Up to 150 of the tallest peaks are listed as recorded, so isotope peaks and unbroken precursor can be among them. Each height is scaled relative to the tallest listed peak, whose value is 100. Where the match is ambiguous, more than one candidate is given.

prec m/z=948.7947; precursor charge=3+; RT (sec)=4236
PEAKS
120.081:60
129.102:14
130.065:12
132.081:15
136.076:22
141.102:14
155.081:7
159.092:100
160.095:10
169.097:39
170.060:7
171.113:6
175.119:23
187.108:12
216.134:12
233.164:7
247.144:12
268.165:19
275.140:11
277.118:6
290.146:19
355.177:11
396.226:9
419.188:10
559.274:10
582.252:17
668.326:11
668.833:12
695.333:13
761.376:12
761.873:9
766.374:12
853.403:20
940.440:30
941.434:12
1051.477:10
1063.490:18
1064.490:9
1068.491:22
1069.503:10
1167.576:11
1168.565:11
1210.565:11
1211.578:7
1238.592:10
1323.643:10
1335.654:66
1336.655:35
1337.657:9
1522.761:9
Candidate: DVSKEFVEEFIWPAVQSSALYEDR
Posterior probability: 99%
Mods: none
Precursor error: -1.1 ppm
Explained intensity: 88%
From protein: Argininosuccinate synthase (Ass1, P16460)
Protein's organism: Mus musculus
Termini: one end was not made by the enzyme
Residues whose order the peaks leave open: D1-E5, F6-E9
Ions assigned: 175.119 = y1, 290.146 = y2, 419.188 = y3, 582.252 = y4, 695.333 = y5, 766.374 = y6, 853.403 = y7, 940.440 = y8, 1068.491 = y9, 1167.576 = y10, 1238.592 = y11, 1335.654 = y12, 668.326 = y12 2+, 761.376 = y13 2+, 559.274 = b5, 1063.490 = b9, 1210.565 = b10, 1323.643 = b11, 1051.477 = y9-NH3, 187.108 = a2, 141.102 = internal PA-CO, 169.097 = internal PA, 171.113 = internal AV, 216.134 = internal SK, 247.144 = internal FV, 268.165 = internal PAV, 277.118 = internal EF, 355.177 = internal WPA, 396.226 = internal PAVQ, 120.081 = Imm-F, 136.076 = Imm-Y, 159.092 = Imm-W, 160.095 = Imm-W isotope, 668.833 = y12 2+ isotope, 761.873 = y13 2+ isotope, 1064.490 = b9 isotope, 1069.503 = y9 isotope, 1211.578 = b10 isotope, 1336.655 = y12 isotope, 1337.657 = y12 2nd isotope

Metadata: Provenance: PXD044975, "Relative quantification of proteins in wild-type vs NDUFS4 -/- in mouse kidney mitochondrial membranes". The sample was taken from Mus musculus. Sample conditions: material: kidney mitochondrial membranes; genotype: wild type; health: healthy; time: age 4-5 weeks. The digesting enzyme was trypsin. Fragmentation was carried out by HCD, with Q Exactive HF as the instrument.